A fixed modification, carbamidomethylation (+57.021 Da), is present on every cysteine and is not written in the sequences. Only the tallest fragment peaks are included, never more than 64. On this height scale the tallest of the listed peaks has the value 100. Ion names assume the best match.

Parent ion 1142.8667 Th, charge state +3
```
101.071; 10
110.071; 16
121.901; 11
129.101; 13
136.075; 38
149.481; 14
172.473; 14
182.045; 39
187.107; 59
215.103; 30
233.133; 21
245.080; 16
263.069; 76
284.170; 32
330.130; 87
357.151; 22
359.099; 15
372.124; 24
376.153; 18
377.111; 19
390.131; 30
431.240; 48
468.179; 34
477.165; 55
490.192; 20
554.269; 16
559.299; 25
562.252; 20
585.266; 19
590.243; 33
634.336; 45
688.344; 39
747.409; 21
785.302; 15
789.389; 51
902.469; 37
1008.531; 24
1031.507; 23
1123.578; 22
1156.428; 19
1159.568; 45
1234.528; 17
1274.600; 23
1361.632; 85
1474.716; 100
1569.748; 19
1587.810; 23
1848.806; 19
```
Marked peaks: 284.170 is y2; 431.240 is y3; 559.299 is y4; 688.344 is y5; 789.389 is y6; 902.469 is y7; 1031.507 is y8; 1159.568 is y9; 1274.600 is y10; 1361.632 is y11; 1474.716 is y12; 1587.810 is y13; 215.103 is b2; 330.130 is b3; 477.165 is b4; 590.243 is b5; 129.101 is y1-18; 187.107 is a2; 562.252 is a5; 263.069 is int DM[Oxidation]; 357.151 is int QGGN; 359.099 is int CDT-18; 376.153 is int DM[Oxidation]L; 377.111 is int CDT; 101.071 is imm. Q; 110.071 is imm. H; 136.075 is imm. Y
Best match: DVDM[Oxidation]LCDTLYQGGNQLLLSDQELTEQFHK (very strong, 99%)
Mods: oxidation on M4; Elemental formula: C146H228N38O53S2; Monoisotopic mass: 3425.5755 Da; Neutral mass: 3425.578 Da; Residues whose order the peaks leave open: D1-V2, C6-L16, H28-K29

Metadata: For digestion, trypsin was used. Measurements were performed with Orbitrap Fusion Lumos as the instrument.